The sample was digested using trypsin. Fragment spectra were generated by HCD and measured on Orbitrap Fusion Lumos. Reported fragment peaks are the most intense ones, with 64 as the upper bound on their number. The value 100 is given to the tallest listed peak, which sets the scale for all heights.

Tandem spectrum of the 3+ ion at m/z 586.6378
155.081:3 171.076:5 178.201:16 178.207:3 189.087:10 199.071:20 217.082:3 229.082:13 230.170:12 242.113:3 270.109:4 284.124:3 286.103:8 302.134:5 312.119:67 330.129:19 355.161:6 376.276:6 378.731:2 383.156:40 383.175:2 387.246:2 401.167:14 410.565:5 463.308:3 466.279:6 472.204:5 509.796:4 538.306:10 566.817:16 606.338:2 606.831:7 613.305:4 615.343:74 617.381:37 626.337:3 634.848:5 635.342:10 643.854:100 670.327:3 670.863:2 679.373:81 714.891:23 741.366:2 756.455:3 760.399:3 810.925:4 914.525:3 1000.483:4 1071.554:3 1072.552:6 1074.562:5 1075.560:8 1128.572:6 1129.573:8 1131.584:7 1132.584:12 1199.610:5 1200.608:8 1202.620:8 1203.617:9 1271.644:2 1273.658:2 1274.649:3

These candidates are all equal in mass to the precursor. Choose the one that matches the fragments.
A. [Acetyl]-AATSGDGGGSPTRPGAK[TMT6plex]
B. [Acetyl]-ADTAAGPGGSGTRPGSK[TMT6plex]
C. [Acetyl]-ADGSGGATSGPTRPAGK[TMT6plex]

[Acetyl]-ADTAAGPGGSGTRPGSK[TMT6plex] (B). Per candidate, the matched b and y ions number 1 for A, 16 for B and 3 for C.

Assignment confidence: 0.99
Ions assigned:
376.28: y1 +K[TMT6plex]
463.31: y2 +S
617.38: y4 +PG
387.25: y5 2+ +R
466.28: y7 2+ +GT
509.80: y8 2+ +S
538.31: y9 2+ +G
566.82: y10 2+ +G
615.34: y11 2+ +P
643.85: y12 2+ +G
679.37: y13 2+ +A
714.89: y14 2+ +A
229.08: b2 +[Acetyl]-AD
330.13: b3 +T
401.17: b4 +A
472.20: b5 +A
756.46: y5-NH3
378.73: y5-NH3 2+
914.53: y7-NH3
606.34: y11-H2O 2+
606.83: y11-NH3 2+
634.85: y12-H2O 2+
635.34: y12-NH3 2+
670.86: y13-NH3 2+
312.12: b3-H2O
383.16: b4-H2O
302.13: a3
155.08: int. GP
189.09: int. DT-CO
199.07: int. DT-H2O
217.08: int. DT
242.11: int. PGS
230.17: intact tag